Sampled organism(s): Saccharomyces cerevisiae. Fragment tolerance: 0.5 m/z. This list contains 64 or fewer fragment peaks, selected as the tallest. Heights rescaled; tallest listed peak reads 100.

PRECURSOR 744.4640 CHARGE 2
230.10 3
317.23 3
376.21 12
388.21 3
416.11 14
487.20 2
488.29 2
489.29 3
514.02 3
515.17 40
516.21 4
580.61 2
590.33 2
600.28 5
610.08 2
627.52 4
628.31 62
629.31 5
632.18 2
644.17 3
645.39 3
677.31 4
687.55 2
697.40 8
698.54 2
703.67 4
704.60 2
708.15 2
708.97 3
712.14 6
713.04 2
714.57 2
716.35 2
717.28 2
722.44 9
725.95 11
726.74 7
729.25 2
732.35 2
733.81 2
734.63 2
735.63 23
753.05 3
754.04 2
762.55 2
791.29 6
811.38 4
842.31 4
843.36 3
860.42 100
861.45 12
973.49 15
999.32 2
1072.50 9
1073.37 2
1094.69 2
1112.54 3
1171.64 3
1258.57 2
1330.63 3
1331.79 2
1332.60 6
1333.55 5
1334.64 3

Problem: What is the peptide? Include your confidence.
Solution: (tmt)-DGLLK(gg)EIK(tmt) (probable, 90%)

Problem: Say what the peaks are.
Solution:
317.23: a1
376.21: y1
487.20: a3
489.29: y2
515.17: b3
516.21: b3 isotope
628.31: b4
629.31: b4 isotope
735.63: precursor-H2O++
860.42: y4
861.45: y4 isotope
973.49: y5
1112.54: b7

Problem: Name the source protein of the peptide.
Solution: Nucleoporin NUP159 (NUP159, P40477), residues 1393 to 1400.

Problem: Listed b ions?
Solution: b3, b4 and b7.